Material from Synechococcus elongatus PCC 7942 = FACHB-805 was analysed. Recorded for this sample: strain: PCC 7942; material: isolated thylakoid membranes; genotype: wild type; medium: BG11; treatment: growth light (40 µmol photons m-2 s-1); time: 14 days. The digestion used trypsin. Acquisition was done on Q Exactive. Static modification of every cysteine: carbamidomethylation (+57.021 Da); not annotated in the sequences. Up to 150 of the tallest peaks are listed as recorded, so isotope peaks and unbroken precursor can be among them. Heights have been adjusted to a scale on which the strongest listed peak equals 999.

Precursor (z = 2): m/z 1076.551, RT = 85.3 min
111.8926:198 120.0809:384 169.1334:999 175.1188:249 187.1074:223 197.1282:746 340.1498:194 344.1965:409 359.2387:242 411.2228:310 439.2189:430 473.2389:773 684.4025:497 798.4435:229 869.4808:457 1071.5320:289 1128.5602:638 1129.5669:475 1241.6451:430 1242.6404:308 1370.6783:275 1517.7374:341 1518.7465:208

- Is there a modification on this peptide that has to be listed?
  Yes. To be listed: cyclisation to pyroglutamate on the N-terminus.

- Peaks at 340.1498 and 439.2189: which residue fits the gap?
  The gap comes to 99.0691. The residue that fits is valine (V), residue mass 99.0684.

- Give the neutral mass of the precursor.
  2151.087 Da, calculated as (m/z − 1.00728) × 2.

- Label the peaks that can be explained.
  y(1)+ = 175.1188; y(3)+ = 359.2387; y(6)+ = 684.4025; y(7)+ = 798.4435; y(8)+ = 869.4808; y(10)+ = 1071.5320; y(11)+ = 1128.5602; y(12)+ = 1241.6451; y(13)+ = 1370.6783; y(14)+ = 1517.7374; b(3)+ = 340.1498; b(4)+ = 439.2189; a(2)+ = 197.1282; a(4)+ = 411.2228; internal PVF = 344.1965; internal PVFE = 473.2389; imm F = 120.0809; y(11)+ isotope = 1129.5669; y(12)+ isotope = 1242.6404; y(14)+ isotope = 1518.7465

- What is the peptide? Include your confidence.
    (-17.03)-QIDVPVFELGSDANPVEIAR (confidence 99%)

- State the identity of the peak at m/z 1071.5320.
  m/z 1071.5320 corresponds to y(10)+, i.e. the last 10 residues (SDANPVEIAR), charge 1+.

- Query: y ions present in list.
  y1, y3, y6, y7, y8, y10, y11, y12, y13 and y14.

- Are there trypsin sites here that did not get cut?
  Zero.